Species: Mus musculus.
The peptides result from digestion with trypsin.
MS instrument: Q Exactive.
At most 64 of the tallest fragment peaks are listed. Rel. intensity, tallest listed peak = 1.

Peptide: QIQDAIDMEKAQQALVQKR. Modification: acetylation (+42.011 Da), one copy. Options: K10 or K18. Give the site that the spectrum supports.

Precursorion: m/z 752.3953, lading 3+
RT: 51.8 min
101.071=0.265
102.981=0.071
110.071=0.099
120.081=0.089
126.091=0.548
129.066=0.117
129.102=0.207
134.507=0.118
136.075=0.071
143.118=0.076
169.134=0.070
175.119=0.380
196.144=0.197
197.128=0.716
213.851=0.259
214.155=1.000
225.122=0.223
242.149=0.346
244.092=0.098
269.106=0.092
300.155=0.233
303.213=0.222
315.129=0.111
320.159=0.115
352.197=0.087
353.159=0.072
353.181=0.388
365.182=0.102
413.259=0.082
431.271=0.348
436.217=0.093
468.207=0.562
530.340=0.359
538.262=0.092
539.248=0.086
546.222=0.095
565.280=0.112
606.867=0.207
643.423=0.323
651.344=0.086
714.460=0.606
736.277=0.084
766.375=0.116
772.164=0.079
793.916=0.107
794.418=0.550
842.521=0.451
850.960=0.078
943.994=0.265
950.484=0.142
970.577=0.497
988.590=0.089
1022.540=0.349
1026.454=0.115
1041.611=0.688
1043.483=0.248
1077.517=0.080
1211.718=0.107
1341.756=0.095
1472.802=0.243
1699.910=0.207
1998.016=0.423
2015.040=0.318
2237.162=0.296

The modification is located at K10, i.e. QIQDAIDMEK[Acetyl]AQQALVQKR. On the basis of y6+ at 714.460, y8+ at 970.577 and y9+ at 1041.611, the site that fits is K10, not K18.

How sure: confident
Interpreted peaks: 101.071 [a1+]; 126.091 [K(ac)-NH3 immonium]; 143.118 [K(ac) immonium]; 175.119 [y1+]; 214.155 [a2+]; 225.122 [b2-NH3+]; 242.149 [b2+]; 244.092 [internal QD]; 300.155 [internal EK[Acetyl]]; 303.213 [y2+]; 315.129 [internal QDA]; 352.197 [b3-H2O+]; 353.181 [b3-NH3+]; 413.259 [y3-H2O+]; 431.271 [y3+]; 468.207 [b4-NH3+]; 530.340 [y4+]; 538.262 [b5-H2O+]; 539.248 [b5-NH3+]; 546.222 [internal DMEK[Acetyl]]; 643.423 [y5+]; 651.344 [b6-H2O+]; 714.460 [y6+]; 766.375 [b7-H2O+]; 793.916 [y13++]; 842.521 [y7+]; 970.577 [y8+]; 1026.454 [b9-H2O+]; 1041.611 [y9+]; 1211.718 [y10+]; 1699.910 [y14+]